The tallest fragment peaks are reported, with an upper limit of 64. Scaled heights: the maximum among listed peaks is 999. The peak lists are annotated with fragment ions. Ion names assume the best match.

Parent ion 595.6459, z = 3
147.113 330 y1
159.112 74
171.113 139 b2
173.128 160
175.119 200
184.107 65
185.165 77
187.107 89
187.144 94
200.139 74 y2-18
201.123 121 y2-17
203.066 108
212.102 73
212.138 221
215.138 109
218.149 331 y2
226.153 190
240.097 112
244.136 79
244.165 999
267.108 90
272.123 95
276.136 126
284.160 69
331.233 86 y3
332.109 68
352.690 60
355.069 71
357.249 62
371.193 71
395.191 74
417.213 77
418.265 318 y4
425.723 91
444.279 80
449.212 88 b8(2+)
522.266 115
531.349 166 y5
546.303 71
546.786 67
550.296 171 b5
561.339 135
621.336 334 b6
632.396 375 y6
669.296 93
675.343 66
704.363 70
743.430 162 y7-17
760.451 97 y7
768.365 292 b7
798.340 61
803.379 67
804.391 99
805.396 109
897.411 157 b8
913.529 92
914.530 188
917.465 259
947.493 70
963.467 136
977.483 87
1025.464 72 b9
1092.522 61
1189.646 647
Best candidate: VAIHEAM(ox)EQQTISIAK (0.99)
Mods: oxidation on M7
Theoretical neutral mass: 1783.9138 Da
Backbone bonds with an ion: 12 of 15
Protein: DNA replication licensing factor MCM5 (MCM5, P33992)
Location: 456-471
Organism: Homo sapiens
Neutral mass: 1783.916 Da
Residues the ladder does not order: V1-A2, I3-E5

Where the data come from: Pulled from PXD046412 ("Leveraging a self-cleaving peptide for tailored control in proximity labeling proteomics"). The sample was taken from Homo sapiens. Experimental condition: material: cells; extract: streptavidin pull-down of biotinylated proteins. Digestion enzyme: trypsin. Measurements were performed with Q Exactive HF as the instrument. Where isotope peaks gave a fragment's charge, it was converted to its singly charged m/z.